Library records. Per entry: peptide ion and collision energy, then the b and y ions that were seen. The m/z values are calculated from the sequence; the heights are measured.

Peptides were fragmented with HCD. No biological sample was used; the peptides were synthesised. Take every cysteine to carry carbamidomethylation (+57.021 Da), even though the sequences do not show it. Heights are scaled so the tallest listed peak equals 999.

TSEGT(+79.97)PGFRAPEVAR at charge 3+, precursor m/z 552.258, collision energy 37
[175.119,180] y1
[189.087,150] b2
[246.156,20] y2
[286.164,10] y5++
[345.224,70] y3
[399.733,20] y7++
[473.267,30] y8++
[474.267,10] y4
[501.778,70] y9++
[550.304,999] y10++
[571.320,80] y5
[642.357,80] y6
[669.322,20] y12++
[733.843,20] y13++
[777.359,30] y14++

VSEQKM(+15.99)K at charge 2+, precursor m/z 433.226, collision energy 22
[147.113,140] y1
[187.108,170] b2
[294.148,60] y2
[340.176,180] y5++
[383.692,999] y6++
[422.243,50] y3
[444.209,30] b4
[550.302,150] y4
[679.344,320] y5
[719.339,70] b6
[766.376,440] y6

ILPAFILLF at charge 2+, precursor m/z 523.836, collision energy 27
[166.086,689] y1
[227.175,390] b2
[279.170,320] y2
[392.254,30] y3
[395.265,30] b4
[542.334,719] b5
[655.418,999] b6
[768.502,430] b7
[820.497,120] y7
[881.586,60] b8